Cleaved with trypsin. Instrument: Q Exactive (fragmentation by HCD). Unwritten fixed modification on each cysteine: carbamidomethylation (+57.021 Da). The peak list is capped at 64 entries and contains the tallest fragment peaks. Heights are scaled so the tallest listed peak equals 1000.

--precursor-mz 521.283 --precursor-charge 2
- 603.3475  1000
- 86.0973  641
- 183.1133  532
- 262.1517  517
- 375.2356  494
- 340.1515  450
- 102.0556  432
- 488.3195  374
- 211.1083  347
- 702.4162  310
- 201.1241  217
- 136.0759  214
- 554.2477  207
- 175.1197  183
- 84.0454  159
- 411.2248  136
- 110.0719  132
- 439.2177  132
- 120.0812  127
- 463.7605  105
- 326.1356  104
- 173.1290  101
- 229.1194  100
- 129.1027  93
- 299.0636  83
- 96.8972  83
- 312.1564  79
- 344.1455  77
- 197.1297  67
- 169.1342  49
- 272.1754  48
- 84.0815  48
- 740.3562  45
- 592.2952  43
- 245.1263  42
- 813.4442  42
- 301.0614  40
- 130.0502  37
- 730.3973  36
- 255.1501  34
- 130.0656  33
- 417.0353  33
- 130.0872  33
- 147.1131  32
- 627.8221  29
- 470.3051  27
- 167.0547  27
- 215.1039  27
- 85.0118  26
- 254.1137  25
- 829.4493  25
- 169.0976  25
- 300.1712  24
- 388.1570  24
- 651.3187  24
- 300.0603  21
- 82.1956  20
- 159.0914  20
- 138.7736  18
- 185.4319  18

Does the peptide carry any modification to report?
Yes, modified as follows: cyclisation to pyroglutamate on the N-terminus.

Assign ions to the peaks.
[(175.1197, "y1+ +R"), (262.1517, "y2+ +S"), (375.2356, "y3+ +L"), (488.3195, "y4+ +L"), (603.3475, "y5+ +D"), (702.4162, "y6+ +V"), (211.1083, "b2+ +[Gln->pyro-Glu]-QV"), (340.1515, "b3+ +E"), (439.2177, "b4+ +V"), (554.2477, "b5+ +D"), (245.1263, "y2-NH3+"), (470.3051, "y4-H2O+"), (813.4442, "y7-H2O+"), (84.0454, "a1+"), (183.1133, "a2+"), (312.1564, "a3+"), (411.2248, "a4+"), (173.1290, "LS-CO internal"), (201.1241, "LS internal"), (215.1039, "VD internal"), (229.1194, "VE internal"), (326.1356, "EVD-H2O internal"), (344.1455, "EVD internal"), (86.0973, "L/I immonium"), (102.0556, "E immonium")]

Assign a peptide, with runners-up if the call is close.
  [Gln->pyro-Glu]-QVEVDLLSR	almost certain

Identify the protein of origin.
Ceramide synthase 2 (Cers2, Q924Z4), residues 97 to 105.

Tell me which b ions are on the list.
b2, b3, b4 and b5.

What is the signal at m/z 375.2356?
What appears at m/z 375.2356 is y3+, namely the last 3 residues (LSR), charge 1+.

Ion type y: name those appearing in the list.
y1, y2, y3, y4, y5 and y6.